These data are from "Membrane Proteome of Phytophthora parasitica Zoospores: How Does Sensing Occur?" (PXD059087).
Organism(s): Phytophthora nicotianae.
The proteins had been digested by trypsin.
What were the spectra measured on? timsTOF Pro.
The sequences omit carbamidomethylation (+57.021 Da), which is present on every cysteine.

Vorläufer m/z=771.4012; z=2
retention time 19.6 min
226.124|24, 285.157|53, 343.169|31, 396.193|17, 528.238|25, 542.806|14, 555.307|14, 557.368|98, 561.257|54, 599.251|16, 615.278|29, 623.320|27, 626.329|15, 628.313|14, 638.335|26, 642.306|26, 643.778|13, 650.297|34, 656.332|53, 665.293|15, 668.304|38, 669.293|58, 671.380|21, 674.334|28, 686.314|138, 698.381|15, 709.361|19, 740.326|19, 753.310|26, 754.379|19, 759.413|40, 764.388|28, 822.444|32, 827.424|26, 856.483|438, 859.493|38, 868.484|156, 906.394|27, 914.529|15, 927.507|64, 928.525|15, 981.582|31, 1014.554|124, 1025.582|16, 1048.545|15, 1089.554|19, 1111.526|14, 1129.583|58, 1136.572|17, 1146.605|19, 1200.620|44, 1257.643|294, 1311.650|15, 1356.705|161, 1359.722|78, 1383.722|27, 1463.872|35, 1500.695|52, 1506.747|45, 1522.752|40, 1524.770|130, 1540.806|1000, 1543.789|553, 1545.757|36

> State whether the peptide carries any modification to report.
Modifications to report: none.

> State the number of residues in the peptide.
Peptide length = 16 residues.

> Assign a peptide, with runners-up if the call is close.
NAVGADSAPSDPITVK
Certainty: secure

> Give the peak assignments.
{"b3": 285.157, "b5-17": 396.193, "b6": 528.238, "y5": 557.368, "b7": 615.278, "b8-18": 668.304, "b8-17": 669.293, "b8": 686.314, "y8": 856.483, "y9": 927.507, "y10": 1014.554, "y11": 1129.583, "y12": 1200.620, "y13": 1257.643, "y14": 1356.705}

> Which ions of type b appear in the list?
b3, b6, b7 and b8.